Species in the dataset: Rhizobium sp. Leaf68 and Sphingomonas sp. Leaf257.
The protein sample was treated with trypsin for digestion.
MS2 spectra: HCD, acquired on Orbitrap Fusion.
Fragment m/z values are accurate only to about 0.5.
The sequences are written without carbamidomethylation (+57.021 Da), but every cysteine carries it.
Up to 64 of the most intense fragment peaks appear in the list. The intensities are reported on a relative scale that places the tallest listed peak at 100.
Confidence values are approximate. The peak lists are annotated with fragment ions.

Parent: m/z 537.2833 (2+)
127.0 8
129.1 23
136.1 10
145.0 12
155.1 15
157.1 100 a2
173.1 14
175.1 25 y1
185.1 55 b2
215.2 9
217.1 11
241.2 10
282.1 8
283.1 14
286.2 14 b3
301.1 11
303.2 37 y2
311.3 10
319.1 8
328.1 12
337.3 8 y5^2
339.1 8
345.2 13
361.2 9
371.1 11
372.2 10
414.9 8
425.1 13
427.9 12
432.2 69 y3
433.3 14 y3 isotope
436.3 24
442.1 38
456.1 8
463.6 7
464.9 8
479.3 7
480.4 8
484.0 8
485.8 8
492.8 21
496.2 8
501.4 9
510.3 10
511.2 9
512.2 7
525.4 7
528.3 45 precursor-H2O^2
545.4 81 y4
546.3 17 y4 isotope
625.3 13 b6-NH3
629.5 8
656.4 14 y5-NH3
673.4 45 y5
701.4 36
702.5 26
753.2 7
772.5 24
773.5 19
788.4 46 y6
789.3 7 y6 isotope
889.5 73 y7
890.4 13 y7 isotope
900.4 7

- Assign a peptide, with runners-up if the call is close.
  ALTDQLEQR (high)

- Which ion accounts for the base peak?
  The peak at m/z 157.1 is a2: the first 2 residues (AL), charge 1+, minus CO.

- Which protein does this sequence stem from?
  histidine kinase (N4G62_11140, A0ABU5LRL4, Sphingomonas sanguinis), residues 489 to 497; it is shared, with other genes numbering 4.